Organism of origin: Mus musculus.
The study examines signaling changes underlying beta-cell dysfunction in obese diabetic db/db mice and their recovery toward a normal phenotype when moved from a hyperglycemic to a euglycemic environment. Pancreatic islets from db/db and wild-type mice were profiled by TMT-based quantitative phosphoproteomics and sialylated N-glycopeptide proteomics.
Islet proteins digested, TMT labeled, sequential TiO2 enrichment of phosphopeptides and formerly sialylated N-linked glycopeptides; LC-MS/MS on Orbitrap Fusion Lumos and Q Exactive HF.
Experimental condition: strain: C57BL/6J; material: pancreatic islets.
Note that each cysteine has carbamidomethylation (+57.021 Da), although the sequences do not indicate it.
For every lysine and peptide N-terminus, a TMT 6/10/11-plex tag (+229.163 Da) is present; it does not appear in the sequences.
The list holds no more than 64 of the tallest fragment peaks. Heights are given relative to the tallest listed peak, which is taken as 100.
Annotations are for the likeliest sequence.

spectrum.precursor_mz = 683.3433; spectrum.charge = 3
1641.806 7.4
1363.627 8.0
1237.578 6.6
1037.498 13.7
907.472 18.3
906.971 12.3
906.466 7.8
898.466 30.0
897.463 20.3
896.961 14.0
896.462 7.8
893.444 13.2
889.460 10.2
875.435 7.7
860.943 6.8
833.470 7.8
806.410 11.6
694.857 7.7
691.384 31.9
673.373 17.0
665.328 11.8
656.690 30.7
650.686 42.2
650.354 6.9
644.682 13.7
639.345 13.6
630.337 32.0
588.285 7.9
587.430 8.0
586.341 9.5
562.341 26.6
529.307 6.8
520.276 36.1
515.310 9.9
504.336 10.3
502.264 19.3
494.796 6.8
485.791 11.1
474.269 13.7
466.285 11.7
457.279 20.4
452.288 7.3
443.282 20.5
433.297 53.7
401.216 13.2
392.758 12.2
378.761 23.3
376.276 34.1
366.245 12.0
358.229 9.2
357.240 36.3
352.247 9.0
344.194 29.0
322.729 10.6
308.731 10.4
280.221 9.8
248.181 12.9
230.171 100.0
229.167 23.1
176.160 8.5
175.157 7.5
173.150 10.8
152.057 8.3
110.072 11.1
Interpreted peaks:
mz,ion
230.171,tag ion
322.729,b2 2+
357.240,b3-H3PO4 2+
376.276,y1
392.758,b4-H3PO4 2+
433.297,y2
457.279,b5-H3PO4 2+
485.791,b6-H3PO4 2+
529.307,b7-H3PO4 2+
562.341,y3
587.430,b1
630.337,b9-H3PO4 2+
650.686,p-H3PO4 3+
673.373,y4-H2O
691.384,y4
694.857,b10-H3PO4 2+
806.410,y5
875.435,y6-H2O
893.444,y6
1037.498,y8
1237.578,y10
1363.627,y12-H3PO4
Putative peptide: KGS[Phospho]AEGSSDEEGK (0.99)
Error: +0.1 ppm
From protein: Hepatoma-derived growth factor (Hdgf, P51859)
Position in protein: 126-138
Species: Mus musculus
Observed mass: 2047.008 Da
Residues the ladder does not order: A4-E5, G6-S7